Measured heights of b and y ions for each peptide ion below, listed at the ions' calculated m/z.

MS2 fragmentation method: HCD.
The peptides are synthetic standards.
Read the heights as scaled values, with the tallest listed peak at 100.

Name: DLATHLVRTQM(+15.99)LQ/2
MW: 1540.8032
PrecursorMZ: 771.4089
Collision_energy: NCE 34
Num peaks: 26
147.076 34 y1
229.118 100 b2
260.160 15 y2
300.155 48 b3
326.177 8 b6 2+
401.203 14 b4
407.196 5 y3
504.285 6 b9 2+
538.262 33 b5
568.315 45 b10 2+
571.311 19 y9 2+
621.835 8 y10 2+
641.832 67 b11 2+
651.346 37 b6
657.353 6 y11 2+
698.374 15 b12 2+
750.414 14 b7
792.403 26 y6
891.472 43 y7
906.516 8 b8
1004.556 44 y8
1007.563 7 b9
1135.622 13 b10
1141.615 27 y9
1242.662 11 y10
1313.699 6 y11

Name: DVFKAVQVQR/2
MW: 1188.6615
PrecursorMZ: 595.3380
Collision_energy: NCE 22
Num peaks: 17
175.119 10 y1
215.103 15 b2
303.178 4 y2
362.171 9 b3
402.246 9 y3
414.756 33 y7 2+
488.290 100 y8 2+
490.266 10 b4
530.305 21 y4
537.825 31 y9 2+
561.303 20 b5
629.373 39 y5
660.372 18 b6
700.410 99 y6
828.505 29 y7
975.573 17 y8
1015.557 5 b9

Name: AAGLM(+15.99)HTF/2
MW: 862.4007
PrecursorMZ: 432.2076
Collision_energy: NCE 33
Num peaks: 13
143.081 100 b2
166.086 38 y1
200.103 25 b3
267.134 18 y2
313.187 2 b4
332.660 9 y5 2+
361.171 8 y6 2+
396.689 9 y7 2+
404.193 62 y3
551.228 54 y4
664.312 11 y5
721.334 73 y6
792.371 14 y7

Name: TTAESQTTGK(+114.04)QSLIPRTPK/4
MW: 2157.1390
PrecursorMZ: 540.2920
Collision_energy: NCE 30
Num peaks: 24
147.113 15 y1
203.103 39 b2
244.166 4 y2
299.687 11 y5 2+
356.229 7 y6 2+
456.287 4 y8 2+
480.616 3 y12 3+
514.298 4 y13 3+
585.995 19 y15 3+
598.367 100 y5
629.009 7 y16 3+
652.688 15 y17 3+
669.896 39 y11 2+
671.352 4 b18 3+
686.371 6 y18 3+
711.451 18 y6
720.420 39 y12 2+
724.355 4 b13 2+
770.944 55 y13 2+
824.535 5 y7
834.973 7 y14 2+
878.489 44 y15 2+
911.567 11 y8
943.010 9 y16 2+

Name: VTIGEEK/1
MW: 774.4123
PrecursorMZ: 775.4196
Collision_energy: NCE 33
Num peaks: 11
147.113 15 y1
201.123 26 b2
276.155 50 y2
314.207 2 b3
371.229 12 b4
405.198 15 y3
462.219 100 y4
500.271 10 b5
575.304 71 y5
629.314 5 b6
676.351 33 y6

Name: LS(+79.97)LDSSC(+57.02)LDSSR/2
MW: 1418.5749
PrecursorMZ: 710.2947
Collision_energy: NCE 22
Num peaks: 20
175.119 9 y1
262.151 14 y2
281.090 39 b2
349.183 45 y3
394.174 8 b3
456.198 4 y8 2+
464.210 60 y4
509.201 31 b4
513.711 6 y9 2+
570.253 18 y10 2+
577.294 35 y5
596.233 12 b5
653.753 11 y11 2+
737.325 61 y6
824.357 82 y7
911.389 100 y8
1026.416 90 y9
1071.406 11 b9
1139.500 46 y10
1306.498 10 y11

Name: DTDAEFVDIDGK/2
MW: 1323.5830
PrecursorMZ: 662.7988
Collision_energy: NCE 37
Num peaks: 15
147.113 18 y1
204.134 96 y2
217.082 58 b2
319.161 100 y3
332.109 72 b3
403.146 23 b4
432.245 60 y4
532.189 8 b5
547.272 80 y5
646.341 47 y6
679.257 2 b6
793.409 54 y7
922.452 23 y8
993.489 12 y9
1108.516 11 y10